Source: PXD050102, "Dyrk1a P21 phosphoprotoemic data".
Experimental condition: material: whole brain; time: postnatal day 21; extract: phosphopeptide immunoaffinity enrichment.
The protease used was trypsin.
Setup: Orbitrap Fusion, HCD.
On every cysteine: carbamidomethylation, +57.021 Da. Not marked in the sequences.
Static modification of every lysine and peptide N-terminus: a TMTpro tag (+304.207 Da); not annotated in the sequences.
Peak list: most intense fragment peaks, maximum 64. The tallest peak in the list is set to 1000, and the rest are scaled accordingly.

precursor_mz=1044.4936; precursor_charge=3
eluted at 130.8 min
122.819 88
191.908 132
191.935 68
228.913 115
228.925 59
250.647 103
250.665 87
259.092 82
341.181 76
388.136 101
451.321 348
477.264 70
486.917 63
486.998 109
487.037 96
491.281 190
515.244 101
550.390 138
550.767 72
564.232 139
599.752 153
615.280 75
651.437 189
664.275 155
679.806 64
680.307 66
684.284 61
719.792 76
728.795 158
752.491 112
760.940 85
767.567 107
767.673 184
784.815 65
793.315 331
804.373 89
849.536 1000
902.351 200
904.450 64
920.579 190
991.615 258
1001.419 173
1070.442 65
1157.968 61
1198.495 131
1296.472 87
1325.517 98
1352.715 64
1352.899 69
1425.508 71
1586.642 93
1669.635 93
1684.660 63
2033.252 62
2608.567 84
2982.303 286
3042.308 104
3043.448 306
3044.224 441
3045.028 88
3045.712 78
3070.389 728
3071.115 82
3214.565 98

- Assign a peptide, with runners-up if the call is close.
  GDS(ph)EEVS(ph)GAEEEVATSVAAPTTVK - near certain

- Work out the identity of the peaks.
  849.54 (y5); 451.32 (y1); 991.62 (y7); 902.35 (b5); 920.58 (y6); 651.44 (y3); 1001.42 (b6); 550.39 (y2); 1198.50 (b9-H3PO4); 752.49 (y4); 388.14 (int(EEE)); 804.37 (b5-H3PO4); 1296.47 (b9); 341.18 (int(AAPT)); 1425.51 (b10); 477.26 (b2); 1070.44 (b7-H3PO4)